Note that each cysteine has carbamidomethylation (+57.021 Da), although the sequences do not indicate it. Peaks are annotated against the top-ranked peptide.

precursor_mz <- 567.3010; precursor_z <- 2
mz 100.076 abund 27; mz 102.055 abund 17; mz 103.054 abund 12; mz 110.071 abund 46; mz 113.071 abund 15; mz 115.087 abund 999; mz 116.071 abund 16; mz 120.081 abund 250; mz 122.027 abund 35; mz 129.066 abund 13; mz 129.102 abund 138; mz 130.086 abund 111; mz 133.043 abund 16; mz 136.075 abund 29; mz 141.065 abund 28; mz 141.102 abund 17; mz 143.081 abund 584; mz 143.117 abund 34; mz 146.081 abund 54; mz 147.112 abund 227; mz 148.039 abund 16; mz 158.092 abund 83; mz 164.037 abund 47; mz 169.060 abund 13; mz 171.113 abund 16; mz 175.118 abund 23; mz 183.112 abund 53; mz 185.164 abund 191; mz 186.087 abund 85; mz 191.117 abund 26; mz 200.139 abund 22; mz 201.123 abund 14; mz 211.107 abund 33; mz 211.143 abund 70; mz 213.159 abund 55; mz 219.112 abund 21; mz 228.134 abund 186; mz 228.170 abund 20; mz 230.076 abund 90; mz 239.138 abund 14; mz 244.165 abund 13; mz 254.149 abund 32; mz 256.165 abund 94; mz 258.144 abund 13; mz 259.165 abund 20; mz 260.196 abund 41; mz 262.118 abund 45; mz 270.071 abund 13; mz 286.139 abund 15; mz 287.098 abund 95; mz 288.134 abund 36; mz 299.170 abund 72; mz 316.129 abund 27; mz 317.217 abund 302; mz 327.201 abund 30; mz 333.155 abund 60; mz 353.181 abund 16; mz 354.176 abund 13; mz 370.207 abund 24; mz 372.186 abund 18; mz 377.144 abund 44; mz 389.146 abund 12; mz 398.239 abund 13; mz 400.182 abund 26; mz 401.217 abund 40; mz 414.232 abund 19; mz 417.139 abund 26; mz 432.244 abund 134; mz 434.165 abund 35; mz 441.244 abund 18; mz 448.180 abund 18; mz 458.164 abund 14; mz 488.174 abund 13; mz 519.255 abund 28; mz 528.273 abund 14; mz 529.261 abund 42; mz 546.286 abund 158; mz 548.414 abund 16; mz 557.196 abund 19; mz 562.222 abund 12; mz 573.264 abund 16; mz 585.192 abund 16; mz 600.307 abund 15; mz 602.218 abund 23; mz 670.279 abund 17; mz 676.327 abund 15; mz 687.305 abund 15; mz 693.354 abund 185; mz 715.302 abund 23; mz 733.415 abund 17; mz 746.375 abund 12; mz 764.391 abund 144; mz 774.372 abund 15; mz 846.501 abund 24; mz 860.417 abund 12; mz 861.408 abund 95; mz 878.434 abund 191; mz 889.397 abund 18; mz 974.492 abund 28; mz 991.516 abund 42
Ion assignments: y1 = 147.112 | y2 = 260.196 | y3 = 317.217 | y4 = 432.244 | y5 = 546.286 | y6 = 693.354 | y7 = 764.391 | y8 = 878.434 | y9 = 991.516 | b1 = 143.081 | b2 = 256.165 | b3 = 370.207 | b4 = 441.244 | y1-H2O = 129.102 | y1-NH3 = 130.086 | y4-H2O = 414.232 | y5-H2O = 528.273 | y5-NH3 = 529.261 | y6-NH3 = 676.327 | y7-H2O = 746.375 | y8-H2O = 860.417 | y8-NH3 = 861.408 | y9-NH3 = 974.492 | b3-NH3 = 353.181 | a1 = 115.087 | a2 = 228.170 | int. GL-CO = 143.117 | int. NA-CO = 158.092 | int. GL = 171.113 | int. NA = 186.087 | int. AF-CO = 191.117 | int. IN-CO = 200.139 | int. AF = 219.112 | int. IN = 228.134 | int. ND = 230.076 | int. FN = 262.118 | int. DGL = 286.139 | int. NDG = 287.098 | int. INA = 299.170 | int. NAF = 333.155 | int. FND = 377.144 | int. NDGL = 400.182 | int. FNDG = 434.165 | int. AFND = 448.180 | imm F = 120.081
Candidate: [Carbamyl]-VINAFNDGLK [good]
PTMs: carbamylation on the N-terminus | Elemental formula: C50H80N14O16 | Share of listed intensity explained: 77% | Bond coverage: 9 of 9 | Stretches of unproven order: none

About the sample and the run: The sample was obtained from Rattus norvegicus. Recorded for this sample: method: nanoLC-MS/MS, data-dependent acquisition, label-free. Digested with trypsin.